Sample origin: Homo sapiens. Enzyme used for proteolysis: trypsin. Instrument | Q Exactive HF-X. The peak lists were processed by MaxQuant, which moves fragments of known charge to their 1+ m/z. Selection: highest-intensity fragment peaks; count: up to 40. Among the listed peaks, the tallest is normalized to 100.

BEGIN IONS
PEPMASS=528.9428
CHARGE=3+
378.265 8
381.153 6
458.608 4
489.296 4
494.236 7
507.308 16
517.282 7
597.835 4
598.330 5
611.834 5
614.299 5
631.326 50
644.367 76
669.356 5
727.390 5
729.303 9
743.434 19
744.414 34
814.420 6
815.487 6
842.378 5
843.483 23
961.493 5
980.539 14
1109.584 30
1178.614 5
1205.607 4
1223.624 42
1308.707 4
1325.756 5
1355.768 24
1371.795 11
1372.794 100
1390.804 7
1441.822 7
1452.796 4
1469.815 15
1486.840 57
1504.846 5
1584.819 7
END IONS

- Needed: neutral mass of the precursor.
  Neutral mass: 1583.807 Da; formula: (m/z − 1.00728) × 3.

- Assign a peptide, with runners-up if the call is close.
  NGS[+79.9663]R[+6.0201]LDIVHENLK[+4.0251] (confidence 99%)

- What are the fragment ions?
  378.265: y3; 381.153: HEN internal; 489.296: y4-H2O; 494.236: HENL internal; 507.308: y4; 631.326: b6-H3PO4; 644.367: y5; 729.303: b6; 743.434: y6; 744.414: b7-H3PO4; 843.483: b8-H3PO4; 980.539: b9-H3PO4; 1109.584: b10-H3PO4; 1223.624: b11-H3PO4; 1372.794: y12-H3PO4; 1584.819: prec

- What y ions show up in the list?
  y3, y4, y5 and y6.

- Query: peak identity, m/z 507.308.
  At m/z 507.308: y4, corresponding to the last 4 residues (ENLK), charge 1+.